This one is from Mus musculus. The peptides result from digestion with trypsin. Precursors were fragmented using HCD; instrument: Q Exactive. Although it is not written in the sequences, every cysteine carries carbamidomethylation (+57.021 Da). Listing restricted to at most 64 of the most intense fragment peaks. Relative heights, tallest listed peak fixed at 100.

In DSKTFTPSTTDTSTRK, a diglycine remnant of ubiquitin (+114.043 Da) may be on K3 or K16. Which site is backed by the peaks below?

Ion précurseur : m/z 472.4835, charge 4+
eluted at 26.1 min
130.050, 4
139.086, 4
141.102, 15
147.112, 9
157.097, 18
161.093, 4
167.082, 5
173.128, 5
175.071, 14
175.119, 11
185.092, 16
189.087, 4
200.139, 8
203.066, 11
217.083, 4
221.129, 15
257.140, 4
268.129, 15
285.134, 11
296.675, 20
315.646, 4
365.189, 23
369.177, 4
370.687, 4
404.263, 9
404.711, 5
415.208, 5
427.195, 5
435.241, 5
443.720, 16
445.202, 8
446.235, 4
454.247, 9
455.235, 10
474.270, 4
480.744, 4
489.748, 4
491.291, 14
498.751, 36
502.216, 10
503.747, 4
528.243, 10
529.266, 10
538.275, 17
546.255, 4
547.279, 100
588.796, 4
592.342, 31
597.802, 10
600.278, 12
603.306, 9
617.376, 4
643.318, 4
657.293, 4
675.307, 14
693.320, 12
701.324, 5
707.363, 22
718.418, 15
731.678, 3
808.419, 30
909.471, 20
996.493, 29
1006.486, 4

Localization to K3 is in line with y9++ at 498.751, y10++ at 547.279 and y5+ at 592.342; localization to K16 is not. The site is K3, and the peptide is written DSK[GG]TFTPSTTDTSTRK.

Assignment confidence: 0.99
Fragment annotation:
mz,ion
147.112,y1+
157.097,PS-CO internal
161.093,ST-CO internal
167.082,PS-H2O internal
175.071,a2+
185.092,PS internal
189.087,ST internal
203.066,b2+
217.083,TD internal
296.675,y5++
365.189,y10+++
404.263,y3+
404.711,y7++
427.195,b3-H2O+
445.202,b3+
446.235,y8-H2O++
455.235,y8++
474.270,y4-NH3+
489.748,y9-H2O++
491.291,y4+
498.751,y9++
502.216,PSTTD internal
528.243,b4-H2O+
538.275,y10-H2O++
546.255,b4+
547.279,y10++
588.796,y11-H2O++
592.342,y5+
597.802,y11++
675.307,b5-H2O+
693.320,b5+
707.363,y6+
808.419,y7+
909.471,y8+
996.493,y9+